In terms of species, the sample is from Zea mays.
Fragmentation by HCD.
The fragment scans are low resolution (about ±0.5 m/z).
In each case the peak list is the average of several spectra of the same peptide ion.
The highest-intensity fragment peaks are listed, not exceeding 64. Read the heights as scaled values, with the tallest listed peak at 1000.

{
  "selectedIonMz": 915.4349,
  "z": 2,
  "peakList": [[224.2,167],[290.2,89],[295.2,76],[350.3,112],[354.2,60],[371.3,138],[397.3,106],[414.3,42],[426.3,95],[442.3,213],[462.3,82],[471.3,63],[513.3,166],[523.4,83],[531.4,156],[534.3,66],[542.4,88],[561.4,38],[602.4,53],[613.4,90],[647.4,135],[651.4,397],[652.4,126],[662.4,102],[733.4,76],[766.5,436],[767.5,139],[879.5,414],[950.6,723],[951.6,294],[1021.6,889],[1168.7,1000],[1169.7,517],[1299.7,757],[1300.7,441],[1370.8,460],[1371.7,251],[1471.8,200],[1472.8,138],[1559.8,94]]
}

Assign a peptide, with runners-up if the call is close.
AEASTAMFAALDELFDK (confidence 99%)

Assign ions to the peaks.
651.4  y(5)+
766.5  y(6)+
879.5  y(7)+
950.6  y(8)+
1021.6  y(9)+
1168.7  y(10)+
1299.7  y(11)+
1370.8  y(12)+
1471.8  y(13)+
531.4  b(6)+
662.4  b(7)+
442.3  b(5)-H2O+
513.3  b(6)-H2O+
652.4  y(5)+ isotope
767.5  y(6)+ isotope
1169.7  y(10)+ isotope
1300.7  y(11)+ isotope
1371.7  y(12)+ isotope
1472.8  y(13)+ isotope